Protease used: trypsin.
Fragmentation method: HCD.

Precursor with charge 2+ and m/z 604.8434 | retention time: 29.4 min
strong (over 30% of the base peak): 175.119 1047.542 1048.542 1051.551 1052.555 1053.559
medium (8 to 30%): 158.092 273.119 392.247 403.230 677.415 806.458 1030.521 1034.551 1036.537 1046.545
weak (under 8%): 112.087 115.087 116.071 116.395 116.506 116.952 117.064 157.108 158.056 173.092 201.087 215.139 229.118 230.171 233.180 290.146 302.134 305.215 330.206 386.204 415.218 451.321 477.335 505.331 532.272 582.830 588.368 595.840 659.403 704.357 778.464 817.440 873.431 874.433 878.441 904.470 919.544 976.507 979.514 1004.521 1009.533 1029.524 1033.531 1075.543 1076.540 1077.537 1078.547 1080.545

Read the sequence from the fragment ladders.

The precursor, m/z 604.8434 with charge state 2+, has neutral mass 1207.672 Da.

Reading the y ions from the C-terminus, with water plus a proton (19.018) as the start:
y1 175.119: +156.101 = R
y2 290.146: +115.027 = D
y3 403.230: +113.084 = L/I
y4 532.272: +129.042 = E
y6 704.357: +172.085 = a gap, perhaps A + T
y7 817.440: +113.083 = L/I
Going from the last y ion to the whole peptide (MH+): 391.24 = S with the terminal +304.21

b series | from N-terminus | start H+ (1.007):
b1 392.247: +391.240 = S with the terminal +304.21
b2 505.331: +113.084 = L/I
b4 677.415: +172.084 = a gap, perhaps A + T
b5 806.458: +129.043 = E
b6 919.544: +113.086 = L/I
What is left from the last b ion to MH+ less water: 271.12 = a gap, perhaps D + R

What the steps support is (+304.21)-SL[gap 172.084]ELDR; they leave the rest open. I and L are not distinguished.

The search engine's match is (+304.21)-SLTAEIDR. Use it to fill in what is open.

172.084: TA, 172.085 by calculation
Whole peptide: calculated 1207.673 Da, measured 1207.672.

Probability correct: 0.99
Peak assignments:
ion	m/z
y(1)	175.12
y(2)	290.15
y(3)	403.23
y(4)	532.27
y(6)	704.36
y(7)	817.44
b(1)	392.25
b(2)	505.33
b(4)	677.42
b(5)	806.46
b(6)	919.54
y(1)-H2O	157.11
y(1)-NH3	158.09
y(2)-NH3	273.12
y(3)-NH3	386.20
b(3)-H2O	588.37
b(4)-H2O	659.40
a(2)	477.34
a(5)	778.46
precursor-H2O^2+	595.84
int TAE	302.13
int LTAE	415.22
immonium R-NH3	112.09
whole tag	305.22